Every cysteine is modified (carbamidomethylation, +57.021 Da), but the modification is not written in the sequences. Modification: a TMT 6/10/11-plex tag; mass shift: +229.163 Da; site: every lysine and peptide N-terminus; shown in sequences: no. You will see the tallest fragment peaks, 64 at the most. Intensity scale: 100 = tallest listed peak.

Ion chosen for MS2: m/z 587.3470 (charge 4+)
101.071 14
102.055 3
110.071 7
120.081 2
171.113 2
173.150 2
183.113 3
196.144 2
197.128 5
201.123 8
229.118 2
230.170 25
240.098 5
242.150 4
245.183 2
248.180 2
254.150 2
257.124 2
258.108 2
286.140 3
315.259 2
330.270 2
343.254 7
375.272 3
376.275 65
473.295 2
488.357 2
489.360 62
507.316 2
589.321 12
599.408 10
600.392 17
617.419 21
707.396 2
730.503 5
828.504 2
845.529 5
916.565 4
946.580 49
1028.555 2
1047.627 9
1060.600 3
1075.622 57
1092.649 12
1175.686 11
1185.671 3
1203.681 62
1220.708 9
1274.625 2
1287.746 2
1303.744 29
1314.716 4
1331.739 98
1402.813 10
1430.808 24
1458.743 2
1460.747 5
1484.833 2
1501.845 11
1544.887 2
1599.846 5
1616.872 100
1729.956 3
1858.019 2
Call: LMDKEQQVADLQLK
Confidence in the match: 99%
PTMs: only the fixed ones
Chemical formula: C95[13C]12H183N22[15N]3O30S
Calculated mass: 2345.3597 Da
Precursor mass error: -0.3 ppm
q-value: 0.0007
From protein: Early endosome antigen 1 (EEA1, Q15075)
Position in protein: 448-461
Measured neutral mass: 2345.359 Da
Order taken from the database: M2-D3
Identified fragments: {"376.275": "y1", "489.360": "y2", "245.183": "y2++", "617.419": "y3", "730.503": "y4", "845.529": "y5", "916.565": "y6", "343.254": "b1", "589.321": "b3", "946.580": "b4", "1075.622": "b5", "1203.681": "b6", "1331.739": "b7", "1430.808": "b8", "1501.845": "b9", "1616.872": "b10", "1729.956": "b11", "1858.019": "b12", "599.408": "y3-H2O", "600.392": "y3-NH3", "828.504": "y5-NH3", "1185.671": "b6-H2O", "1314.716": "b7-NH3", "707.396": "b8-NH3++", "1599.846": "b10-NH3", "315.259": "a1", "1047.627": "a5", "1175.686": "a6", "1303.744": "a7", "1402.813": "a8", "171.113": "internal VA", "201.123": "internal DL-CO", "229.118": "internal DL", "240.098": "internal EQ-H2O", "242.150": "internal LQ", "257.124": "internal QQ", "258.108": "internal EQ", "286.140": "internal VAD", "473.295": "internal DK", "101.071": "imm(Q)", "102.055": "imm(E)", "230.170": "intact tag"}

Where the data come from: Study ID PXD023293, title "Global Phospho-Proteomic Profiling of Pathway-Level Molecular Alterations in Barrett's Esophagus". The biological source of the sample is Homo sapiens. Sample details: material: esophageal biopsy; multiplexed: Barrett's esophagus, paired adjacent normal and non-Barrett's control biopsies. Digestion: trypsin. Mass spectrometer: Q Exactive HF-X. Charge deconvolution was applied to those fragments whose charge was readable.